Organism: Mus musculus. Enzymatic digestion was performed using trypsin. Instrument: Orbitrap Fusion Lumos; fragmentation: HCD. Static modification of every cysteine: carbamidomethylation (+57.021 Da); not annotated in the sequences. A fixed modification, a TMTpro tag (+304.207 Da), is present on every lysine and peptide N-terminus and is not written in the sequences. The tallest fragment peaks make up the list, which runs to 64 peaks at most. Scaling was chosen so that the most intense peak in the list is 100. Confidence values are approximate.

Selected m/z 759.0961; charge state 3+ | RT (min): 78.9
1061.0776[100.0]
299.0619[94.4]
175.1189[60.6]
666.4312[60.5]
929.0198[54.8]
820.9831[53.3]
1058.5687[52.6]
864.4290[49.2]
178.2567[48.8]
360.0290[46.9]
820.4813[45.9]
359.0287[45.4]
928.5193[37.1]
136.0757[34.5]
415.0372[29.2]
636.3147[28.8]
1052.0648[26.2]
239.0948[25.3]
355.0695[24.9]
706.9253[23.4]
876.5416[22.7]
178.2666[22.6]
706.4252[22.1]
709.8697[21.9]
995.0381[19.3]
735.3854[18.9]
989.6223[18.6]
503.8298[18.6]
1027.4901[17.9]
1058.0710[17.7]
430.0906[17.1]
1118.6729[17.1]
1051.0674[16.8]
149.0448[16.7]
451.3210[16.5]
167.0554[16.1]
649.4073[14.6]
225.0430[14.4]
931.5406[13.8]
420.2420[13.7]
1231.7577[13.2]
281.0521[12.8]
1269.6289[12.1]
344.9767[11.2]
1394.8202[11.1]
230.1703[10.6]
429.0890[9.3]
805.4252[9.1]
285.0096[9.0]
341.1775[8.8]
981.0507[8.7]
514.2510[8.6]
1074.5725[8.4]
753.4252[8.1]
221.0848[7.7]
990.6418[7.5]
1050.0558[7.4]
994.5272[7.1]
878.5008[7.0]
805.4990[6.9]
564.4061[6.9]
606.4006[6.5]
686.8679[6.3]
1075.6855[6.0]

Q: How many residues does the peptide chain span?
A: The peptide has 17 residues.

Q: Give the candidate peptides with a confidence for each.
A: DTDVEYLEIARPPLALR
Match confidence: 0.99

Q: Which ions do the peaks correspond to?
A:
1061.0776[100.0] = n/a
299.0619[94.4] = n/a
175.1189[60.6] = y1
666.4312[60.5] = y6
929.0198[54.8] = y16 2+ M+1
820.9831[53.3] = y14 2+ M+1
1058.5687[52.6] = n/a
864.4290[49.2] = b5
178.2567[48.8] = n/a
360.0290[46.9] = n/a
820.4813[45.9] = y14 2+
359.0287[45.4] = n/a
928.5193[37.1] = y16 2+
136.0757[34.5] = Y immonium
415.0372[29.2] = n/a
636.3147[28.8] = b3
1052.0648[26.2] = n/a
239.0948[25.3] = n/a
355.0695[24.9] = n/a
706.9253[23.4] = y12 2+ M+1
876.5416[22.7] = y8-NH3
178.2666[22.6] = n/a
706.4252[22.1] = y12 2+
709.8697[21.9] = n/a
995.0381[19.3] = n/a
735.3854[18.9] = b4
989.6223[18.6] = y9-NH3
503.8298[18.6] = y9 2+
1027.4901[17.9] = b6
1058.0710[17.7] = n/a
430.0906[17.1] = n/a
1118.6729[17.1] = y10-NH3
1051.0674[16.8] = n/a
149.0448[16.7] = n/a
451.3210[16.5] = n/a
167.0554[16.1] = n/a
649.4073[14.6] = y6-NH3
225.0430[14.4] = n/a
931.5406[13.8] = n/a
420.2420[13.7] = b1
1231.7577[13.2] = y11-NH3
281.0521[12.8] = n/a
1269.6289[12.1] = b8
344.9767[11.2] = n/a
1394.8202[11.1] = y12-NH3
230.1703[10.6] = n/a
429.0890[9.3] = n/a
805.4252[9.1] = b11 2+
285.0096[9.0] = n/a
341.1775[8.8] = n/a
981.0507[8.7] = n/a
514.2510[8.6] = n/a
1074.5725[8.4] = n/a
753.4252[8.1] = n/a
221.0848[7.7] = n/a
990.6418[7.5] = n/a
1050.0558[7.4] = n/a
994.5272[7.1] = n/a
878.5008[7.0] = n/a
805.4990[6.9] = y7-NH3
564.4061[6.9] = n/a
606.4006[6.5] = n/a
686.8679[6.3] = n/a
1075.6855[6.0] = n/a